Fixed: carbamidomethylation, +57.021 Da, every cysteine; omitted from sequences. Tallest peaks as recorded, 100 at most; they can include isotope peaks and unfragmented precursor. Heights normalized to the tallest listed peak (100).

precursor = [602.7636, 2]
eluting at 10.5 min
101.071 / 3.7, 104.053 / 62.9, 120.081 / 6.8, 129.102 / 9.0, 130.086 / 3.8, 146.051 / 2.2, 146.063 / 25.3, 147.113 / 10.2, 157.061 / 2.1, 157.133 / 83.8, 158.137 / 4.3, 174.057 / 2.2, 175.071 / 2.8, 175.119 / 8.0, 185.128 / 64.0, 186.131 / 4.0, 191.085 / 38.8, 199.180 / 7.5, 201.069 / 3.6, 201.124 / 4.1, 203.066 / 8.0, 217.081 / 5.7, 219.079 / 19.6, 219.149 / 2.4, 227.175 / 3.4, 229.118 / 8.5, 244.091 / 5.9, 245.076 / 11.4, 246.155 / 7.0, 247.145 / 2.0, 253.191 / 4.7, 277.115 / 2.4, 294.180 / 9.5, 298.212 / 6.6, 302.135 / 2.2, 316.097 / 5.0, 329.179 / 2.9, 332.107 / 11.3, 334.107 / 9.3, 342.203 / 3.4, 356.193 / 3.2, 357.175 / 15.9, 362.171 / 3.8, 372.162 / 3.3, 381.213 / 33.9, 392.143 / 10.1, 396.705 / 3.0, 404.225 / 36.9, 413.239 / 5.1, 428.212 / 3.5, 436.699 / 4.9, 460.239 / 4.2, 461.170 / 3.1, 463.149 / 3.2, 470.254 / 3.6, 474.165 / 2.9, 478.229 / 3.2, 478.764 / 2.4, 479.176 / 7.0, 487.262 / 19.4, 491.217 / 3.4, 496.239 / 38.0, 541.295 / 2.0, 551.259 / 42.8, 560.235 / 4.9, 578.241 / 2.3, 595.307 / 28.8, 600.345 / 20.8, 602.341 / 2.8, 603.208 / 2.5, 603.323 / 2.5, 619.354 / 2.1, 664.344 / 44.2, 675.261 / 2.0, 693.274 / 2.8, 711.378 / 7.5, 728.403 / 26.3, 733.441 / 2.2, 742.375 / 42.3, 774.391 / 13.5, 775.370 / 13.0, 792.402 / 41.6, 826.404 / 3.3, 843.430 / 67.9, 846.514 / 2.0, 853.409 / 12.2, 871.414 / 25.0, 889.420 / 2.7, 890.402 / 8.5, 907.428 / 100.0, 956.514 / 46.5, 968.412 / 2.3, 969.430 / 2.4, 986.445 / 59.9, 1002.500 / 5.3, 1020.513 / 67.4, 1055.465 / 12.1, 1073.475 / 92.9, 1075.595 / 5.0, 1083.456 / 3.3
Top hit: MSDEFVDSFK
Est. probability: 99%
Modifications: none
Chemical formula: C53H77N11O19S
Matched intensity: 37%
Neutral mass: 1203.513 Da
Residues the ladder does not order: none
Labelled peaks: y1 147.113 | y2 294.180 | y3 381.213 | y4 496.239 | y5 595.307 | y6 742.375 | y7 871.414 | y8 986.445 | y9 1073.475 | b2 219.079 | b3 334.107 | b4 463.149 | y1-H2O 129.102 | y1-NH3 130.086 | y4-H2O 478.229 | y7-H2O 853.409 | y9-H2O 1055.465 | b2-H2O 201.069 | b3-H2O 316.097 | a2 191.085 | int. VDS 302.135 | int. SDE 332.107 | int. FVD 362.171 | int. DEF 392.143 | int. SDEF 479.176 | imm. M 104.053 | imm. F 120.081

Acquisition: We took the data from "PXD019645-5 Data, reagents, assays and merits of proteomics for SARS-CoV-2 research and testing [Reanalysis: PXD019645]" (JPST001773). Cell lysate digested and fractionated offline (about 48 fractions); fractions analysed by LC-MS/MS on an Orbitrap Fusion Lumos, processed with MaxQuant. Proteins were digested with trypsin. Mass spectrometer used: Orbitrap Fusion Lumos.